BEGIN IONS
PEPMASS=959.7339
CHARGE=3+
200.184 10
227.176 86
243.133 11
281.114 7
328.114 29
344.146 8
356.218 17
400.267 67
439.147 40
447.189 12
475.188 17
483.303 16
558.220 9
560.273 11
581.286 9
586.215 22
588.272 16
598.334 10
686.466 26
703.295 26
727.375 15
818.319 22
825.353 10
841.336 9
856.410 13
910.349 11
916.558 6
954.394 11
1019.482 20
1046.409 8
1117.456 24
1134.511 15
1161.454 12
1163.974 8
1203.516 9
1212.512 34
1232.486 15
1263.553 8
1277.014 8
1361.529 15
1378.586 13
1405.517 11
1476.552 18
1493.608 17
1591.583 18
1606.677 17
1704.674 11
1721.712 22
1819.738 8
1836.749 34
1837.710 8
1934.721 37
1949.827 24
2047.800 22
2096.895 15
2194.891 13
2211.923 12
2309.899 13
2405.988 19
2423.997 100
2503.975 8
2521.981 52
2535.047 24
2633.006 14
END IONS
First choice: ILEPDDFLDDLDDEDYEEDT[Phospho]PKR
Conf.: almost certain
Chemical formula: C120H178N27O53P; Error: -0.1 ppm; Explained intensity: 76%; Bonds covered: 17 of 22; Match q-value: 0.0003; Protein match: Zinc finger protein ubi-d4 (DPF2, Q92785); Residues: 157-179; Observed mass: 2876.180 Da; Order not fixed by the main ion series: P4-D5, E18-D19, P21-R23
Fragment assignments:
* 227.18 = b2
* 243.13 = int(LE)
* 328.11 = int(PDD)
* 344.15 = int(LDD)
* 356.22 = b3
* 400.27 = y3
* 483.30 = y4-H3PO4
* 581.29 = y4
* 598.33 = y5-H3PO4
* 703.30 = int(PDDFLD)
* 727.38 = y6-H3PO4
* 825.35 = y6
* 841.34 = y20^3
* 856.41 = y7-H3PO4
* 910.35 = y14^2
* 954.39 = y7
* 1019.48 = y8-H3PO4
* 1117.46 = y8
* 1134.51 = y9-H3PO4
* 1163.97 = y19-H3PO4^2
* 1212.51 = y20-H3PO4^2
* 1232.49 = y9
* 1263.55 = y10-H3PO4
* 1361.53 = y10
* 1378.59 = y11-H3PO4
* 1476.55 = y11
* 1493.61 = y12-H3PO4
* 1591.58 = y12
* 1606.68 = y13-H3PO4
* 1704.67 = y13
* 1721.71 = y14-H3PO4
* 1836.75 = y15-H3PO4
* 1934.72 = y15
* 1949.83 = y16-H3PO4
* 2047.80 = y16
* 2096.90 = y17-H3PO4
* 2194.89 = y17
* 2211.92 = y18-H3PO4
* 2309.90 = y18
* 2424.00 = y20-H3PO4
* 2503.98 = y20-H2O
* 2521.98 = y20
* 2633.01 = y21-H2O

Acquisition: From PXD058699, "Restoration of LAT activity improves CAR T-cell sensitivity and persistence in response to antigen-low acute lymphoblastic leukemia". The sample derives from Homo sapiens. enzyme=trypsin. Spectra were acquired on Q Exactive HF-X. The software merged each recognised isotope cluster into one peak at charge 1.